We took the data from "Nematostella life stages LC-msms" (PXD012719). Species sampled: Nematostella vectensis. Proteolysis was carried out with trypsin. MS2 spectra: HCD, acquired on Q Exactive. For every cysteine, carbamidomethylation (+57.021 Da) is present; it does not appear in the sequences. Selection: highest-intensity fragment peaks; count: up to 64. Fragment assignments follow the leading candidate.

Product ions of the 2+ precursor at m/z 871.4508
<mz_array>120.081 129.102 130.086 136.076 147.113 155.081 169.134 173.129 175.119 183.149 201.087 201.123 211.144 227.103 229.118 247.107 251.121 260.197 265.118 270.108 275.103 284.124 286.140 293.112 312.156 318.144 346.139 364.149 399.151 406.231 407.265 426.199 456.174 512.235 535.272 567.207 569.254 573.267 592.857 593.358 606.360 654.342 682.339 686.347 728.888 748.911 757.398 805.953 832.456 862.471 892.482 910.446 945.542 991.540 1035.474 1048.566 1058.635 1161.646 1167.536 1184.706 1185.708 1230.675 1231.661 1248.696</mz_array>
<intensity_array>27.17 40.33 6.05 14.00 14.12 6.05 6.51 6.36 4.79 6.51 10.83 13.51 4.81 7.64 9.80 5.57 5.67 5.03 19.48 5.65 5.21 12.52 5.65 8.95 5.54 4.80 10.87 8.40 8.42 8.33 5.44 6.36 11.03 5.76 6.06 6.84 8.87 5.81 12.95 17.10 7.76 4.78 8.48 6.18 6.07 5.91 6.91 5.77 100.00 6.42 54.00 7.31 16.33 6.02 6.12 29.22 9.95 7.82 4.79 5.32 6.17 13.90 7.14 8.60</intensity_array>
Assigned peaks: 147.113 (y1 +K) | 260.197 (y2 +L) | 407.265 (y3 +F) | 606.360 (y5 +AQ) | 832.456 (y7 +PE) | 945.542 (y8 +I) | 1230.675 (y11 +GDL) | 728.888 (y13++ +PE) | 757.398 (y14++ +G) | 229.118 (b2 +VE) | 286.140 (b3 +G) | 512.235 (b5 +PE) | 569.254 (b6 +G) | 910.446 (b9 +DLI) | 129.102 (y1-H2O) | 130.086 (y1-NH3) | 201.123 (a2) | 284.124 (int. EGP) | 399.151 (int. PEGD) | 426.199 (int. PEAQ) | 573.267 (int. PEAQF) | 686.347 (int. PEAQFL) | 120.081 (Imm-F)
What it could be:
1) VEGPEGDLIPEAQFLK [0.99]
Modifications: none | Formula: C79H124N18O26 | Calculated monoisotopic mass: 1740.8934 Da | Precursor mass error: -3.7 ppm | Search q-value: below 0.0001 | Measured neutral mass: 1740.887 Da